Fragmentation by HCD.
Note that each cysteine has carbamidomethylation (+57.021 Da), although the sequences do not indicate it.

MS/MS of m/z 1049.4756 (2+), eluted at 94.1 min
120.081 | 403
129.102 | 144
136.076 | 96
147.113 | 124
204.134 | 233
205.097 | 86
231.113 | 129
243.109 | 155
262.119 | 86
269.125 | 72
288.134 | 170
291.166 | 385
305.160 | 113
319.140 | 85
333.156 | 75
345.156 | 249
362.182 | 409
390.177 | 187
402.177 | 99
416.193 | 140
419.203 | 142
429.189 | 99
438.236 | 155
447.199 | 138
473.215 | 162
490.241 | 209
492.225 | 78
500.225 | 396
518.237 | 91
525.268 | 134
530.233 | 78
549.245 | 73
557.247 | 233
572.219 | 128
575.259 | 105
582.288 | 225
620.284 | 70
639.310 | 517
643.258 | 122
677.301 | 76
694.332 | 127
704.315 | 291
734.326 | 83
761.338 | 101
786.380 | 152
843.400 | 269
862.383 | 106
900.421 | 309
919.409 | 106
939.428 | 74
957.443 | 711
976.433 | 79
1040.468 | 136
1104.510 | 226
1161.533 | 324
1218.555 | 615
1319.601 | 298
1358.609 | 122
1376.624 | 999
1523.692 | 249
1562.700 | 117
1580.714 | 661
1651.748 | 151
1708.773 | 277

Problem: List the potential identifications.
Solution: GAGGFGAGFGTGGFGGGFGGSFSGK [99%]

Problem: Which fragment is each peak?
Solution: {"1376.624": "y16", "957.443": "y11", "1580.714": "y18", "1218.555": "y14", "639.310": "y7", "362.182": "a5", "120.081": "F immonium", "500.225": "b7-H2O", "291.166": "y3", "1161.533": "y13", "900.421": "y10", "1319.601": "y15", "704.315": "b9-H2O", "1708.773": "y20", "843.400": "y9", "1523.692": "y17", "204.134": "y2", "557.247": "b8-H2O", "1104.510": "y12", "582.288": "y6", "490.241": "a7", "390.177": "b5", "243.109": "b4", "438.236": "y4", "786.380": "y8", "1651.748": "y19", "129.102": "y1-H2O", "419.203": "a6", "447.199": "b6", "1040.468": "prec-H2O^2", "525.268": "y5", "147.113": "y1", "1358.609": "y16-H2O", "1562.700": "y18-H2O", "862.383": "b11-H2O", "919.409": "b12-H2O", "575.259": "b8", "761.338": "b10-H2O", "429.189": "b6-H2O", "518.237": "b7", "262.119": "int GGF", "205.097": "int GF", "319.140": "int GGFG", "976.433": "b13-H2O", "333.156": "int AGGF", "939.428": "y11-H2O"}

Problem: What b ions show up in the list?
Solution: b4, b5, b6, b7 and b8.

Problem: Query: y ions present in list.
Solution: y1, y2, y3, y4, y5, y6, y7, y8, y9, y10, y11, y12, y13, y14, y15, y16, y17, y18, y19 and y20.

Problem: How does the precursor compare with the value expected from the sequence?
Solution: Taking 1049.4743 as the calculated m/z, the error equals +1.2 ppm.

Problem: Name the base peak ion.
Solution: m/z 1376.624 represents y16, namely the last 16 residues (GTGGFGGGFGGSFSGK), charge 1+.